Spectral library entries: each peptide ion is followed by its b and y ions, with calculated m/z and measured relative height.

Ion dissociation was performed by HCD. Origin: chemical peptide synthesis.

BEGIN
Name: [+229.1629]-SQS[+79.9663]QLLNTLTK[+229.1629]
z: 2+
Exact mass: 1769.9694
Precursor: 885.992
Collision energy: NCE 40
317.20  64 <b1> / 376.28  100 <y1> / 445.26  50 <b2> / 477.32  78 <y2> / 590.41  34 <y3> /
691.46  34 <y4> / 805.50  41 <y5> / 918.58  30 <y6> / 1031.67  11 <y7> / 1159.72  7 <y8>
END

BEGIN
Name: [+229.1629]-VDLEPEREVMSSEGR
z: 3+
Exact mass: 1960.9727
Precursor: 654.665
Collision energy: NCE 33
175.12  13 <y1> / 232.14  41 <y2> / 329.24  8 <b1> / 361.18  1 <y3> / 444.27  38 <b2> /
448.22  4 <y4> / 525.75  23 <y9 2+> / 534.80  10 <b7 2+> / 535.25  12 <y5> / 557.35  13 <b3> /
599.32  7 <b8 2+> / 638.80  100 <y11 2+> / 648.85  6 <b9 2+> / 666.29  16 <y6> / 686.39  69 <b4> /
703.32  2 <y12 2+> / 714.37  9 <b10 2+> / 757.89  9 <b11 2+> / 759.86  68 <y13 2+> / 765.36  14 <y7> /
783.45  1 <b5> / 801.41  11 <b12 2+> / 817.38  18 <y14 2+> / 865.93  49 <b13 2+> / 912.49  9 <b6>
END

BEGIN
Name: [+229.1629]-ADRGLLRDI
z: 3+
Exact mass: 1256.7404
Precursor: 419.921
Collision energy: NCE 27
132.10  8 <y1> / 247.13  10 <y2> / 258.66  2 <y4 2+> / 286.67  48 <b3 2+> / 301.21  4 <b1> /
315.18  6 <b4 2+> / 371.72  13 <b5 2+> / 403.23  19 <y3> / 416.23  69 <b2> / 421.76  100 <y7 2+> /
428.27  23 <b6 2+> / 479.28  2 <y8 2+> / 506.32  2 <b7 2+> / 516.31  40 <y4> / 629.40  8 <y5> /
686.42  23 <y6>
END

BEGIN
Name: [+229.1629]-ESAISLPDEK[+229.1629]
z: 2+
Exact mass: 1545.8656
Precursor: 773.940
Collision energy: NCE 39
359.21  26 <b1> / 376.28  23 <y1> / 446.24  22 <b2> / 505.32  49 <y2> / 517.28  45 <b3> /
620.35  3 <y3> / 630.37  30 <b4> / 717.40  100 <y4> / 830.48  25 <y5> / 917.51  15 <y6> /
1030.60  4 <y7> / 1042.56  7 <b8> / 1101.64  2 <y8> / 1171.60  2 <b9> / 1188.67  4 <y9>
END

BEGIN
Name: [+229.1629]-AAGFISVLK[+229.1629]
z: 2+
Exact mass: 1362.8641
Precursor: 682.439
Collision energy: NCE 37
301.21  81 <b1> / 372.24  48 <b2> / 376.28  93 <y1> / 429.27  46 <b3> / 489.36  70 <y2> /
576.33  100 <b4> / 588.43  29 <y3> / 675.46  92 <y4> / 689.42  65 <b5> / 776.45  64 <b6> /
788.54  42 <y5> / 875.52  46 <b7> / 935.61  15 <y6> / 988.60  44 <b8> / 992.63  38 <y7> /
1063.67  50 <y8>
END

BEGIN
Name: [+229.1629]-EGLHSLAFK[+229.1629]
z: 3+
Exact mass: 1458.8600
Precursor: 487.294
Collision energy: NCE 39
333.69  71 <b4 2+> / 359.21  7 <b1> / 376.28  47 <y1> / 377.21  57 <b5 2+> / 416.23  36 <b2> /
433.75  4 <b6 2+> / 469.27  3 <b7 2+> / 523.34  46 <y2> / 529.32  100 <b3> / 594.38  46 <y3> /
666.38  6 <b4> / 707.47  10 <y4> / 753.41  2 <b5> / 794.50  9 <y5>
END

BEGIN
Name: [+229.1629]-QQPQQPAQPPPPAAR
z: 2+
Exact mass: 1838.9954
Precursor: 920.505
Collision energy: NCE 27
175.12  11 <y1> / 246.16  2 <y2> / 358.23  30 <b1> / 414.25  5 <y4> / 486.29  85 <b2> /
511.30  7 <y5> / 583.34  3 <b3> / 608.35  13 <y6> / 677.86  5 <y13 2+> / 705.40  100 <y7> /
711.40  11 <b4> / 741.89  7 <y14 2+> / 833.46  6 <y8> / 839.46  47 <b5> / 904.50  4 <y9> /
1001.55  45 <y10> / 1007.55  8 <b7> / 1129.61  5 <y11> / 1135.61  63 <b8> / 1232.66  3 <b9> /
1354.72  44 <y13> / 1482.78  9 <y14> / 1665.89  4 <b14>
END

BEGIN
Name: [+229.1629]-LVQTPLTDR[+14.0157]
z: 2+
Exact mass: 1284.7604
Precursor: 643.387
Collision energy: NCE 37
189.13  100 <y1> / 304.16  5 <y2> / 343.25  64 <b1> / 405.21  3 <y3> / 442.32  34 <b2> /
518.29  1 <y4> / 570.38  33 <b3> / 615.35  27 <y5> / 671.43  39 <b4> / 716.39  10 <y6> /
844.45  12 <y7> / 881.57  7 <b6> / 943.52  26 <y8> / 982.61  3 <b7> / 1097.64  13 <b8>
END